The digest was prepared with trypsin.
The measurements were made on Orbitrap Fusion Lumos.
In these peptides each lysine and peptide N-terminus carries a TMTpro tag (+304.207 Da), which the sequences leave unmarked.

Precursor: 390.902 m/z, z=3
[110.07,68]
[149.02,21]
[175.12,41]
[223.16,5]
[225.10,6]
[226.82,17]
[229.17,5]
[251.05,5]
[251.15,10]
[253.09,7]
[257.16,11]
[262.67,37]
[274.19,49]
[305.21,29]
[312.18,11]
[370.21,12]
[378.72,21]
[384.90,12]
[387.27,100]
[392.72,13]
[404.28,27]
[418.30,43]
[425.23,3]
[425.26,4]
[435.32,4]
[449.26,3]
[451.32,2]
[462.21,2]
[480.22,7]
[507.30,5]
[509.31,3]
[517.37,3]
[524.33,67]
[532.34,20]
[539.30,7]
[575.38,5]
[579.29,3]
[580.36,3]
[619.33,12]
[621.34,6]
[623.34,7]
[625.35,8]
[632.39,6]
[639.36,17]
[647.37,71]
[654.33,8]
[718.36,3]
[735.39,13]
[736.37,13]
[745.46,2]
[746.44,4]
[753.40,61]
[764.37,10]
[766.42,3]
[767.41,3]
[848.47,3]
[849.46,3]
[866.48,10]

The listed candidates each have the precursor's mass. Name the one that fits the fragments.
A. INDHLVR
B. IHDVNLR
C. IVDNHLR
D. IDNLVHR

A. Matching b and y ions: 12 for A, 3 for B, 9 for C and 7 for D.

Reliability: 0.99
Fragment annotation:
y1 175.12
y2 274.19
y3 387.27
y4 524.33
y4^2 262.67
y5 639.36
y6 753.40
b1 418.30
b2 532.34
b3 647.37
b4^2 392.72
b5^2 449.26
y2-NH3 257.16
y4-NH3 507.30
y6-H2O 735.39
y6-NH3 736.37
b4-H2O 766.42
prec-H2O^3 384.90
internal-HL-CO 223.16
internal-DH-CO 225.10
internal-HL 251.15
internal-DH 253.09
internal-NDHL 480.22
immonium H 110.07
tag ion 305.21